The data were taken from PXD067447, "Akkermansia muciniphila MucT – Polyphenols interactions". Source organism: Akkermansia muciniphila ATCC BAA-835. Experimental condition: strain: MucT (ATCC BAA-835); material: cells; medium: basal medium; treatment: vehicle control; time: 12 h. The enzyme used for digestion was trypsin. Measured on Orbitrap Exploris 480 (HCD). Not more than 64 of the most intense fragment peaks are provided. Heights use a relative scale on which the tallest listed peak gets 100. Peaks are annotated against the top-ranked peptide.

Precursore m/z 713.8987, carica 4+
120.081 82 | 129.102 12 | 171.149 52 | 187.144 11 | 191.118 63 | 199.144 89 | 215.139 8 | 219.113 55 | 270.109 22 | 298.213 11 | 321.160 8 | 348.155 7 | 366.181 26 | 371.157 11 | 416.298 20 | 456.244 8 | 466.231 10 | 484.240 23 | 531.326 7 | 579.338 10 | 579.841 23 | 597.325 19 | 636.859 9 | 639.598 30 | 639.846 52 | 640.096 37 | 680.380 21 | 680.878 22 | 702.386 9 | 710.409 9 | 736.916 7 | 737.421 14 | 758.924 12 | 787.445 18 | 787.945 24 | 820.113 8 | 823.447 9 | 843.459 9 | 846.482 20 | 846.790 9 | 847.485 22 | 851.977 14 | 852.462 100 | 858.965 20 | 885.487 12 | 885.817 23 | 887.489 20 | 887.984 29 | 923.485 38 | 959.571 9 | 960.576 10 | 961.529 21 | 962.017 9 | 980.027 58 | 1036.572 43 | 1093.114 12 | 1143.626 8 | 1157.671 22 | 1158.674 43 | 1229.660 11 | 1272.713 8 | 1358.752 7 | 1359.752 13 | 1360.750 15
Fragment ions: [(702.386, "y13++"), (758.924, "y14++"), (823.447, "y15++"), (858.965, "y16++"), (923.485, "y17++"), (980.027, "y18++"), (1036.572, "y19++"), (1093.114, "y20++"), (1143.626, "y21++"), (1229.660, "y23++"), (820.113, "y23+++"), (852.462, "y24+++"), (639.598, "y24++++"), (885.487, "y25+++"), (199.144, "b2+"), (298.213, "b3+"), (171.149, "a2+"), (270.109, "int. PGD"), (371.157, "int. PGDT"), (484.240, "int. PGDTL"), (597.325, "int. PGDTLI"), (639.846, "y24++++ isotope"), (640.096, "y24++++ 2nd isotope"), (885.817, "y25+++ isotope")]
Putative IDs:
* VVVPGDTLIIEAELTKMRGNIGQATAR, good, 90%
Formula: C123H214N36O39S | Calculated monoisotopic mass: 2851.5590 Da | Precursor error: +2.4 ppm | Backbone bonds with an ion: 12 of 26 | Source protein: Multifunctional fusion protein (lpxC, B2UNL5) | Protein's organism: Akkermansia muciniphila | Measured neutral mass: 2851.566 Da
Likely also present: AFFAETISNPTLCVLDIRK (3+), giving b2+ 219.113, b3+ 366.181, y3+ 416.298, y4+ 531.326, y8+ 959.571, y10+ 1157.671, y12+ 1358.752